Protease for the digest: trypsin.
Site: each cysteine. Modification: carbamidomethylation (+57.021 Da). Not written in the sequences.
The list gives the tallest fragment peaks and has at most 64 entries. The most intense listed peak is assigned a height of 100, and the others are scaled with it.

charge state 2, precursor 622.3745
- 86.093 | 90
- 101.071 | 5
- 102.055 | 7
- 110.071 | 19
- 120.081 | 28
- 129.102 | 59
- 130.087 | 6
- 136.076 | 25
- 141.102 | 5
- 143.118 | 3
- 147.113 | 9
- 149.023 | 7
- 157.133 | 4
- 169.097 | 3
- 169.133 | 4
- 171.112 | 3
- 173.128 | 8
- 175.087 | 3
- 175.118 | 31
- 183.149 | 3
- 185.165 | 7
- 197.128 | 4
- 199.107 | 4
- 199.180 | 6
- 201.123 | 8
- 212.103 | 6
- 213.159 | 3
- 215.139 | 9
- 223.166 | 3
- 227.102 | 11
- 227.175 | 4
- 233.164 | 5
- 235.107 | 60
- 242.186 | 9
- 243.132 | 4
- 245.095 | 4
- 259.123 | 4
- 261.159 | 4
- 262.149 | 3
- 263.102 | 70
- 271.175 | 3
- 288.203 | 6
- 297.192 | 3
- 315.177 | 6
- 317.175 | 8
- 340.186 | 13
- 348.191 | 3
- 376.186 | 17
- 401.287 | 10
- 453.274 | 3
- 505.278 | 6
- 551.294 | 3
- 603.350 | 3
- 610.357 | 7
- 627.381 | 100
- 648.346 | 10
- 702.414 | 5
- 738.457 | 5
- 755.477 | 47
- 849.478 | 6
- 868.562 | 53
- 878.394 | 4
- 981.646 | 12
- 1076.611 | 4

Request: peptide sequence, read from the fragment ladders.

From precursor m/z 622.3745 and charge 2+, the neutral mass comes to 1242.734 Da.

y series, reading in from the C-terminus, initial value water plus a proton (19.018):
y1 175.118: +156.100 = R
y2 288.203: +113.085 = L/I
y3 401.287: +113.084 = L/I
y5 627.381: +226.094 = a gap that may be E + P (this step gives no order)
y6 755.477: +128.096 = K
y7 868.562: +113.085 = L/I
y8 981.646: +113.084 = L/I
Remainder from the last y ion to MH+: 262.10 = a gap that may be D + F, or M + M (this step gives no order)

Beginning at a proton (1.007), read the b ions from the N-terminus:
b2 263.102: +262.095 = a gap that may be D + F, or M + M (this step gives no order)
b3 376.186: +113.084 = L/I

Sequence with mass gaps: <262.095>LLK<226.094>LLR. L stands for leucine or isoleucine, which have the same mass.

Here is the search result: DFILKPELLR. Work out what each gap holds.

- DF: calculated 262.095, observed 262.095
- PE: calculated 226.095, observed 226.094
Its calculated mass is 1242.734 Da, and the precursor gives 1242.734.

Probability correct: 0.99
Peak identities:
* 175.118 = y1
* 288.203 = y2
* 401.287 = y3
* 627.381 = y5
* 755.477 = y6
* 868.562 = y7
* 981.646 = y8
* 263.102 = b2
* 376.186 = b3
* 271.175 = y2-17
* 610.357 = y5-17
* 738.457 = y6-17
* 245.095 = b2-18
* 235.107 = a2
* 348.191 = a3
* 199.107 = int(PE-28)
* 199.180 = int(IL-28)
* 215.139 = int(EL-28)
* 227.102 = int(PE)
* 227.175 = int(IL)
* 233.164 = int(FI-28)
* 242.186 = int(LK)
* 243.132 = int(EL)
* 261.159 = int(FI)
* 340.186 = int(PEL)
* 102.055 = immonium E
* 120.081 = immonium F